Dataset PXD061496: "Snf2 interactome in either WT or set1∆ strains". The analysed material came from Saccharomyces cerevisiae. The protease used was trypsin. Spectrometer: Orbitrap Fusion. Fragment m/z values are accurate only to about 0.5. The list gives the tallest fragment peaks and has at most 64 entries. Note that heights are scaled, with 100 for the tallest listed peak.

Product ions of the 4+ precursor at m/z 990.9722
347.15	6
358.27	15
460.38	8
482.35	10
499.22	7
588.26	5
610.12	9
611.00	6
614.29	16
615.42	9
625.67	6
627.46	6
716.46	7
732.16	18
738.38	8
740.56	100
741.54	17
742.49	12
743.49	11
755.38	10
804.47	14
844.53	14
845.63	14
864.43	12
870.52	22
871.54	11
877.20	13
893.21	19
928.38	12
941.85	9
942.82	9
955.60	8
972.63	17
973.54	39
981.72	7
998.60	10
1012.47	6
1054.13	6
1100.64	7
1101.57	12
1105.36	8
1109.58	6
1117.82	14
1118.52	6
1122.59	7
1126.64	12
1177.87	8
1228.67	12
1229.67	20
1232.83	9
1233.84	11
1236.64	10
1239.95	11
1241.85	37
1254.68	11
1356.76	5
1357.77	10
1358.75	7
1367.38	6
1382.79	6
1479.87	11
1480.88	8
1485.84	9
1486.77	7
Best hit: FQALQQQQQ(+0.98)QQQNQQQQNQQPQQQQQQQQNPK 20%; or FQALQQQQ(+0.98)QQQQNQQQQNQQPQQQQQQQQNPK 20%; or FQALQQQQQQ(+0.98)QQNQQQQNQQPQQQQQQQQNPK 20%; or FQALQQQ(+0.98)QQQQQNQQQQNQQPQQQQQQQQNPK 10%
Same sequence; the site is what is uncertain.
Neutral mass: 3959.860 Da
Peaks accounted for (best match): y3 = 358.27, y5 = 614.29, y6 = 742.49, y7 = 870.52, y8 = 998.60, y9 = 1126.64, y10 = 1254.68, y11 = 1382.79, y12 = 1479.87, y12²⁺ = 740.56, y13²⁺ = 804.47, y18²⁺ = 1117.82, b3 = 347.15, b4 = 460.38, b5 = 588.26, b6 = 716.46, b7 = 844.53, b8 = 972.63, b9 = 1101.57, b10 = 1229.67, b11 = 1357.77, b12 = 1485.84, b19²⁺ = 1177.87, b20²⁺ = 1241.85, y9-NH3 = 1109.58, y10-H2O = 1236.64, b8-NH3 = 955.60, b20-H2O²⁺ = 1232.83, y7+i = 871.54, b11+i = 1358.75, y12+i = 1480.88, b12+i = 1486.77